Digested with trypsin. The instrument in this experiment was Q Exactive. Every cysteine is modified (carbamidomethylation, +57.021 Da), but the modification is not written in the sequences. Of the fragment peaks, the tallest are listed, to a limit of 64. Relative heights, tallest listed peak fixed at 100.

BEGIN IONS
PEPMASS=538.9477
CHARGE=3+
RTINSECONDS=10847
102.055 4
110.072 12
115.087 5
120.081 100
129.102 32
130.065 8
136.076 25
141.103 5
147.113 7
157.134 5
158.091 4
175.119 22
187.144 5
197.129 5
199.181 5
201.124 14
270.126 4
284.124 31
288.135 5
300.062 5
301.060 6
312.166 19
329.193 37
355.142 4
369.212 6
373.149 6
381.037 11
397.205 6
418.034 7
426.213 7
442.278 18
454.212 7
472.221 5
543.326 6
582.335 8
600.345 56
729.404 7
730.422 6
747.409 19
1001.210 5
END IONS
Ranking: {"EWGVPADLFGTLPGR": "99%"}
Mods: none; Bond coverage: 8 of 14; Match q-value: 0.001
Peak assignments: 175.119: y1 | 329.193: y3 | 442.278: y4 | 543.326: y5 | 600.345: y6 | 747.409: y7 | 373.149: b3 | 472.221: b4 | 158.091: y1-17 | 312.166: y3-17 | 582.335: y6-18 | 729.404: y7-18 | 355.142: b3-18 | 454.212: b4-18 | 102.055: a1 | 288.135: a2 | 197.129: internal VP | 284.124: internal PAD | 369.212: internal GTLP | 397.205: internal PADL | 120.081: imm. F